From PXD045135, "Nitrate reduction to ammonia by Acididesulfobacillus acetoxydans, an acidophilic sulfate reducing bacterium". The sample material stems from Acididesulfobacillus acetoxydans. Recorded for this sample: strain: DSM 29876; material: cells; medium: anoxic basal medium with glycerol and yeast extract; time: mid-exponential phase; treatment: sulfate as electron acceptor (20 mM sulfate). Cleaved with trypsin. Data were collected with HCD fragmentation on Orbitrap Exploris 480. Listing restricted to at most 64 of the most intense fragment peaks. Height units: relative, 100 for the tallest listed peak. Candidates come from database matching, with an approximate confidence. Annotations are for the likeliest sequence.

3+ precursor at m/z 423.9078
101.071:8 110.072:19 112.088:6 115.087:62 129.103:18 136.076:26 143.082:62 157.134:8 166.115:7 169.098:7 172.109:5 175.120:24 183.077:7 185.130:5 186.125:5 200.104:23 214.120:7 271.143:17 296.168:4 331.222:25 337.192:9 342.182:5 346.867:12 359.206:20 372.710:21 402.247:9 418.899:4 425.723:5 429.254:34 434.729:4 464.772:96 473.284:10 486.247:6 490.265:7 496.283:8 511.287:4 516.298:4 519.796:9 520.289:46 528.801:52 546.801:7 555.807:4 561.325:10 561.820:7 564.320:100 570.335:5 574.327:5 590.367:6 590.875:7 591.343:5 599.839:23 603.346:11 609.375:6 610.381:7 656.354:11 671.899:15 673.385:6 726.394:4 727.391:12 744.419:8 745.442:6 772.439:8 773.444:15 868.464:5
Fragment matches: 175.12 is y(1) +R | 331.22 is y(2) +R | 166.12 is y(2)²⁺ | 337.19 is y(6)²⁺ | 744.42 is y(7) +A | 372.71 is y(7)²⁺ | 429.25 is y(8)²⁺ +L | 464.77 is y(9)²⁺ +A | 528.80 is y(10)²⁺ +Q | 564.32 is y(11)²⁺ +A | 599.84 is y(12)²⁺ +A | 143.08 is b(2) +AA | 214.12 is b(3) +A | 342.18 is b(4) +Q | 486.25 is y(4)-NH3 | 656.35 is y(6)-NH3 | 727.39 is y(7)-NH3 | 519.80 is y(10)-H2O²⁺ | 520.29 is y(10)-NH3²⁺ | 555.81 is y(11)-NH3²⁺ | 115.09 is a(2) | 186.13 is a(3) | 157.13 is int. AL-CO | 172.11 is int. AQ-CO | 185.13 is int. AL | 200.10 is int. AQ | 271.14 is int. AAQ | 101.07 is Imm-Q | 112.09 is Imm-R-NH3
Best hit: AAAQALAGLGDRR (prob. 0.99)
Calculated monoisotopic mass: 1268.6949 Da
Precursor mass error: +5.2 ppm
Bond coverage: 9 of 12
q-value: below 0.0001
Source protein: HEAT repeat protein (DEACI_2826, A0A8S0Y3U3)
Residues: 416-428
Species: Acididesulfobacillus acetoxydans